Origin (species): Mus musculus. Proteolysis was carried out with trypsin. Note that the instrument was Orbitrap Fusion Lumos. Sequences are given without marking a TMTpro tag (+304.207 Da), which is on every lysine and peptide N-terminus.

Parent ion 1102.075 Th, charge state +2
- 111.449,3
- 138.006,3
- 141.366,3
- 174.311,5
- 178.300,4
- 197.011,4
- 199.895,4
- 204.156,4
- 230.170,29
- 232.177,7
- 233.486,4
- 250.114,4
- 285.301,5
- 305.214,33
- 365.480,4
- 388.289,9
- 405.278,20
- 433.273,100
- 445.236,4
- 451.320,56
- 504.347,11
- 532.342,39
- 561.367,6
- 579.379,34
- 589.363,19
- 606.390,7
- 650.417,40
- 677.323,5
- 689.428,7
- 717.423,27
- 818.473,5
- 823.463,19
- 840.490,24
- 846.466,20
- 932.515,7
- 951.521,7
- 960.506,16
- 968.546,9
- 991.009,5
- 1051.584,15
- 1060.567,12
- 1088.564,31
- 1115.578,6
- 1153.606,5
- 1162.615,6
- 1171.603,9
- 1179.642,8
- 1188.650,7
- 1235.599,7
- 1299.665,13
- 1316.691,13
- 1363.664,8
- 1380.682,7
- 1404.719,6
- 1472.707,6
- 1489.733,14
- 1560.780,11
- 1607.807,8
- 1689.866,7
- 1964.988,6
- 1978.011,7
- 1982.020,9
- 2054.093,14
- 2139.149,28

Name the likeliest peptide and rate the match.
* QVGQENQM[Oxidation]QW[Trp->Kynurenin]AQK: 90%

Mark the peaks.
305.214 (cleaved tag), 405.278 (a1), 433.273 (b1), 451.320 (y1), 504.347 (a2), 532.342 (b2), 561.367 (a3), 579.379 (y2), 589.363 (b3), 650.417 (y3), 689.428 (a4), 717.423 (b4), 818.473 (a5), 823.463 (y4-NH3), 840.490 (y4), 846.466 (b5), 932.515 (a6), 951.521 (y5-NH3), 960.506 (b6), 968.546 (y5), 1051.584 (y6-CH4SO), 1060.567 (a7), 1088.564 (b7), 1115.578 (y6), 1171.603 (b8-CH4SO), 1179.642 (y7-CH4SO), 1235.599 (b8), 1299.665 (b9-CH4SO), 1363.664 (b9), 1489.733 (b10-CH4SO), 1560.780 (b11-CH4SO), 1607.807 (y11-CH4SO)

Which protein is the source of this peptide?
Maleylacetoacetate isomerase (Gstz1, Q9WVL0), residues 121 to 133.

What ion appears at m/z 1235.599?
Ion: b8. m/z: 1235.599. Corresponds to the first 8 residues (QVGQENQM), charge 1+.

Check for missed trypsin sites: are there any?
Zero.

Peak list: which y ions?
y1, y2, y3, y4, y5 and y6.